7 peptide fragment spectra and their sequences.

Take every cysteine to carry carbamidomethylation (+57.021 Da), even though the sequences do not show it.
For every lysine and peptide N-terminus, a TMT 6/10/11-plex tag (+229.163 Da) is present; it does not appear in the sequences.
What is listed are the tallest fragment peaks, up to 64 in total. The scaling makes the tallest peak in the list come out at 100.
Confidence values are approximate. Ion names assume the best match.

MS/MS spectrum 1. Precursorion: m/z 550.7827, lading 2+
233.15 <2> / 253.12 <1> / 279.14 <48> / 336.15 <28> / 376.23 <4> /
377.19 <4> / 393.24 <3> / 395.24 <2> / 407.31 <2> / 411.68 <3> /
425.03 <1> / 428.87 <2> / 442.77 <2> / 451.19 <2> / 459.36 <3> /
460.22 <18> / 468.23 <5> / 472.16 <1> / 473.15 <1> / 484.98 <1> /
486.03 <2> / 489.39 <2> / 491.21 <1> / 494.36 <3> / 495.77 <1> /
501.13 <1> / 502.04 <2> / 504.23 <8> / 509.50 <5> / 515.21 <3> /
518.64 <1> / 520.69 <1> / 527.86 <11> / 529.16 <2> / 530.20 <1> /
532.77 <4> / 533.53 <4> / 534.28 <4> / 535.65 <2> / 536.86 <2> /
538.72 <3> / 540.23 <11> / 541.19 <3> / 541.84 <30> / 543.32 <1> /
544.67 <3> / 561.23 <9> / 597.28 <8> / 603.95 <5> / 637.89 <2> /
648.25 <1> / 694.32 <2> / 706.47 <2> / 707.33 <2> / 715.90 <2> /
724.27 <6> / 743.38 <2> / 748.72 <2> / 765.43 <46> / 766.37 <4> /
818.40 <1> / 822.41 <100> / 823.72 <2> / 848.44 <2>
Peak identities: 279.14 = y2; 336.15 = y3; 504.23 = y5; 561.23 = y6; 724.27 = y7; 377.19 = b1; 540.23 = b2; 597.28 = b3; 765.43 = b5; 822.41 = b6; 541.84 = precursor-H2O(2+); 541.19 = b2+i; 766.37 = b5+i
Putative peptide: FYGPAGPY
Confidence in the match: confident, 99%
PTMs: only the fixed ones; Error: -3.0 ppm; Share of listed intensity explained: 69%; Backbone bonds with an ion: 5 of 7; Source protein: Membrane-associated progesterone receptor component 2 (Pgrmc2, Q5XIU9)

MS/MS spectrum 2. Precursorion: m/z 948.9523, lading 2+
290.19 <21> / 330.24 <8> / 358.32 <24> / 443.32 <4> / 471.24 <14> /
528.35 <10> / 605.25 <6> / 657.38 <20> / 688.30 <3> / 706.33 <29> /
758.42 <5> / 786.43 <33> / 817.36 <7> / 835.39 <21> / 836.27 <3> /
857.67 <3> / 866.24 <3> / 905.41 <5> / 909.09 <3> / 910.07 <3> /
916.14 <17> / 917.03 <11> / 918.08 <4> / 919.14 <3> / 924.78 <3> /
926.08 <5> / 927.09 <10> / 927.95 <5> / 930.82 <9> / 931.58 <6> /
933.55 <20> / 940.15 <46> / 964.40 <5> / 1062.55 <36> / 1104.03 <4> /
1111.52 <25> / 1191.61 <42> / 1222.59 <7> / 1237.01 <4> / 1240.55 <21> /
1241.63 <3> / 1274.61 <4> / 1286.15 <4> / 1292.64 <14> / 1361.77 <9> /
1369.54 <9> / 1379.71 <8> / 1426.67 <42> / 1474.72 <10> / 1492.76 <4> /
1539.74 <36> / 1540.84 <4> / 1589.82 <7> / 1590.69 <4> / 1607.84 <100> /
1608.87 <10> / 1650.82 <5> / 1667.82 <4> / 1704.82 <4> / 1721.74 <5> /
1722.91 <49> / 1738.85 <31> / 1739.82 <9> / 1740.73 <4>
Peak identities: 290.19 = y2; 605.25 = y5; 706.33 = y6; 835.39 = y7; 964.40 = y8; 1111.52 = y9; 1240.55 = y10; 1369.54 = y11; 1426.67 = y12; 1539.74 = y13; 358.32 = b1; 471.24 = b2; 528.35 = b3; 657.38 = b4; 786.43 = b5; 933.55 = b6; 1062.55 = b7; 1191.61 = b8; 1292.64 = b9; 1379.71 = b10; 1492.76 = b11; 1607.84 = b12; 1722.91 = b13; 688.30 = y6-H2O; 817.36 = y7-H2O; 1222.59 = y10-H2O; 1274.61 = b9-H2O; 1361.77 = b10-H2O; 1474.72 = b11-H2O; 1589.82 = b12-H2O; 1704.82 = b13-H2O; 330.24 = a1; 443.32 = a2; 758.42 = a5; 905.41 = a6; 940.15 = precursor-H2O(2+); 836.27 = y7+i; 1241.63 = y10+i; 1540.84 = y13+i; 1608.87 = b12+i
Putative peptide: QLGEEFEETSIDDR
Confidence in the match: confident, 99%
PTMs: only the fixed ones; Error: -2.7 ppm; Share of listed intensity explained: 82%; Backbone bonds with an ion: 13 of 13; Source protein: Fatty acid-binding protein, brain (Fabp7, P55051)

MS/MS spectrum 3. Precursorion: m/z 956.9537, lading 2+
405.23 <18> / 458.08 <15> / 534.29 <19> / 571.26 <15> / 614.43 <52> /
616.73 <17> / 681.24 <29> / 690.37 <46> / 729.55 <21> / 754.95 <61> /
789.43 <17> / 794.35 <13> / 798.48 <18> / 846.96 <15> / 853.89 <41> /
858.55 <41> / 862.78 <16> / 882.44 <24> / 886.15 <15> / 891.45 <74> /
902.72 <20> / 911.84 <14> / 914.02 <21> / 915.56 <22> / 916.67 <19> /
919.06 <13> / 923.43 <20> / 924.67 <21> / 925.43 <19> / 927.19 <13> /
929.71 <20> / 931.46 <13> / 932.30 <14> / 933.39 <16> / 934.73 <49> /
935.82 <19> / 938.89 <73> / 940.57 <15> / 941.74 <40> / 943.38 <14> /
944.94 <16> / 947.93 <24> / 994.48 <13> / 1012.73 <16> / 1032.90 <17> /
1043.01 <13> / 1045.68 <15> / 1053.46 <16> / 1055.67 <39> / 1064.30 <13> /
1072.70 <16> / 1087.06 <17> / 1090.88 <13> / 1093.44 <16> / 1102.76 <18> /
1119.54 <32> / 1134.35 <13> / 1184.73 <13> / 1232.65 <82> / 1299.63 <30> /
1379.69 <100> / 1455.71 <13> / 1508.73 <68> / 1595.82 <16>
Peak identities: 405.23 = y4; 534.29 = y5; 681.24 = y6; 794.35 = y7; 1055.67 = y9; 1299.63 = y11; 1455.71 = y13; 614.43 = b4; 729.55 = b5; 858.55 = b6; 1119.54 = b8; 1232.65 = b9; 1379.69 = b10; 1508.73 = b11; 1595.82 = b12; 947.93 = precursor-H2O(2+)
Putative peptide: DLGVDETCLFESEGL
Confidence in the match: confident, 99%
PTMs: only the fixed ones; Error: -2.4 ppm; Share of listed intensity explained: 36%; Backbone bonds with an ion: 9 of 14; Source protein: Similar to growth arrest-specific protein 2-mouse (Predicted), isoform CRA_b (Gas2, A6JBH5)

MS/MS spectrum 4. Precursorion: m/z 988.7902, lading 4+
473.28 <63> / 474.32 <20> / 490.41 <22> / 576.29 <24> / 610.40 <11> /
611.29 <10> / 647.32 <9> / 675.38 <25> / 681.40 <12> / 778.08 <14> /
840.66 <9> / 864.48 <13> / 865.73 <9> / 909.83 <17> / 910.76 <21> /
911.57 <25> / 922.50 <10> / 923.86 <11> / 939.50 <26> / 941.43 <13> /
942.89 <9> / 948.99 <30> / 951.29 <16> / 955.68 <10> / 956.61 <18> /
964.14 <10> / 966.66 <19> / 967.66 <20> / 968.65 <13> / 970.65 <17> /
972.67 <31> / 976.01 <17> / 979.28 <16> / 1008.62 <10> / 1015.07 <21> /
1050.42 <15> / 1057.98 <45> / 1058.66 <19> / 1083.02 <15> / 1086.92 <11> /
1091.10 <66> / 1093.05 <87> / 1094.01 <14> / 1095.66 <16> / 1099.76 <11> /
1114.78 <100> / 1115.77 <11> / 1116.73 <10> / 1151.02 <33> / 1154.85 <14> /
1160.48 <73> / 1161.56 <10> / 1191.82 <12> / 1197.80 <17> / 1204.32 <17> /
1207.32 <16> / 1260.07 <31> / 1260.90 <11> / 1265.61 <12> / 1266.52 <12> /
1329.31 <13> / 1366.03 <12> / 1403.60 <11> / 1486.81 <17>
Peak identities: 473.28 = y2; 610.40 = y3; 681.40 = y4; 1008.62 = y7; 1099.76 = y17(2+); 1093.05 = y27(3+); 1154.85 = y29(3+); 576.29 = b4; 675.38 = b5; 1260.07 = b21(2+); 1366.03 = b23(2+); 948.99 = b24(3+); 1057.98 = b27(3+); 922.50 = b8-H2O; 474.32 = y2+i
Putative peptide: MAGSVPPALQLEDLTTLEERHPDLVVEVAHPK picked at isotope +2
Confidence in the match: confident, 98%
PTMs: only the fixed ones; Share of listed intensity explained: 30%; Backbone bonds with an ion: 12 of 31

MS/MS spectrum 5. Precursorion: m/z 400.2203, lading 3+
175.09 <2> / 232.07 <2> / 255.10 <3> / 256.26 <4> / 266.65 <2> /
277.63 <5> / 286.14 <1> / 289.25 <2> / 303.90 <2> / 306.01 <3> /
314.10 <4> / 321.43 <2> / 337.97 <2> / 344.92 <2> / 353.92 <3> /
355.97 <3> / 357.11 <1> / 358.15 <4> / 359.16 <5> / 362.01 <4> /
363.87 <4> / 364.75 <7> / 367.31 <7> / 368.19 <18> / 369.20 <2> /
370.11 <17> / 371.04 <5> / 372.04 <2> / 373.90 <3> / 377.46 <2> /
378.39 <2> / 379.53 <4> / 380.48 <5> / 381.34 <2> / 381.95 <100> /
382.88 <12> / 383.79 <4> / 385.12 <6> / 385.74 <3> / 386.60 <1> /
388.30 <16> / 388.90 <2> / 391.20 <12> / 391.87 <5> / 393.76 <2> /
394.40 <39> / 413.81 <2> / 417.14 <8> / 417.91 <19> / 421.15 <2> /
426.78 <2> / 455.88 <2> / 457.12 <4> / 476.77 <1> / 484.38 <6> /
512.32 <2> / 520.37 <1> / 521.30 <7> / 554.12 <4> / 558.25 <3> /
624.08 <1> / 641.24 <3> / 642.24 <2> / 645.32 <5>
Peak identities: 289.25 = y2; 417.14 = y3; 554.12 = y4; 641.24 = y5; 358.15 = b1; 558.25 = b3; 645.32 = b4; 394.40 = precursor-H2O(3+)
Putative peptide: QVTSHQNR
Confidence in the match: confident, 99%
PTMs: only the fixed ones; Error: -2.2 ppm; Share of listed intensity explained: 17%; Backbone bonds with an ion: 5 of 7; Source protein: Ubiquitin-like modifier-activating enzyme 1 (Uba1, Q5U300)

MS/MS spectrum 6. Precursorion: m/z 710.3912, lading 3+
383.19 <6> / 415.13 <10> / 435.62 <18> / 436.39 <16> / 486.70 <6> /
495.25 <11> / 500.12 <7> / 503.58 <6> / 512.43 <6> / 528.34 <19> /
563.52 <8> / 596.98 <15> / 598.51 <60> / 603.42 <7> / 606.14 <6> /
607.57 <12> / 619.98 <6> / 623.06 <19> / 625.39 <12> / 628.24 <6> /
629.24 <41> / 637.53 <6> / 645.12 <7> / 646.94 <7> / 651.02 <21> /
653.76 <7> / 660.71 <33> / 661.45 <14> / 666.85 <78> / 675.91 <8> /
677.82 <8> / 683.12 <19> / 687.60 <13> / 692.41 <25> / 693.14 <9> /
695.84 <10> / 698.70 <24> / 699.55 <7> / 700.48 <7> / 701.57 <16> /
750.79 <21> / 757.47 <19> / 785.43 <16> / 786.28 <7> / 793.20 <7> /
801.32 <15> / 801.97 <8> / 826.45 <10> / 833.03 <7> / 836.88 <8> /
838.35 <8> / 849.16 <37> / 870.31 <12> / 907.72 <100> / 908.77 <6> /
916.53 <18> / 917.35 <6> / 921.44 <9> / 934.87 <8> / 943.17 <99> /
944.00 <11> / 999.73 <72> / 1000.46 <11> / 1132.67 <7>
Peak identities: 415.13 = y4; 528.34 = y5; 629.24 = y6; 916.53 = y9; 757.47 = b7; 870.31 = b8; 607.57 = b12(2+); 651.02 = b13(2+); 750.79 = b15(2+); 801.32 = b16(2+); 907.72 = b18(2+); 943.17 = b19(2+); 999.73 = b20(2+); 598.51 = b12-H2O(2+); 849.16 = b17-H2O(2+); 917.35 = y9+i
Putative peptide: AGEGGGVIQGSASEATLVALL
Confidence in the match: fairly confident, 90%
PTMs: only the fixed ones; Error: -2.9 ppm; Share of listed intensity explained: 49%; Backbone bonds with an ion: 10 of 20

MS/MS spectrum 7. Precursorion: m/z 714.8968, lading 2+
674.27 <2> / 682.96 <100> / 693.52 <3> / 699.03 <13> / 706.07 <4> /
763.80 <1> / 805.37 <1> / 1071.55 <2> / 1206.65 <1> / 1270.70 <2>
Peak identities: 805.37 = b5
Putative peptide: QGYQVTM(ox)K
Confidence in the match: fairly confident, 85%
PTMs: oxidation on M7; Error: -4.0 ppm; Share of listed intensity explained: 1%; Backbone bonds with an ion: 1 of 7; Source protein: Ornithine transcarbamylase, mitochondrial (Otc, P00481)

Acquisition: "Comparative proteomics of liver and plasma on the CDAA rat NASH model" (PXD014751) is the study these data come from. This one is from Rattus norvegicus. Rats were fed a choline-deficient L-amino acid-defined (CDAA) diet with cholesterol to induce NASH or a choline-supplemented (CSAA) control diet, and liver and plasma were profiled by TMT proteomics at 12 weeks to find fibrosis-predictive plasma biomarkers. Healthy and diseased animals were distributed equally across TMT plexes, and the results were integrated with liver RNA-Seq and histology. The sample: strain: Han Wistar (RjHan:WI); time: 12 weeks on diet; diet: CDAA and CSAA animals mixed in one TMT plex. Cleaved with trypsin. The instrument was Orbitrap Fusion Lumos, and the fragmentation method was CID. Fragment m/z values are accurate only to about 0.5.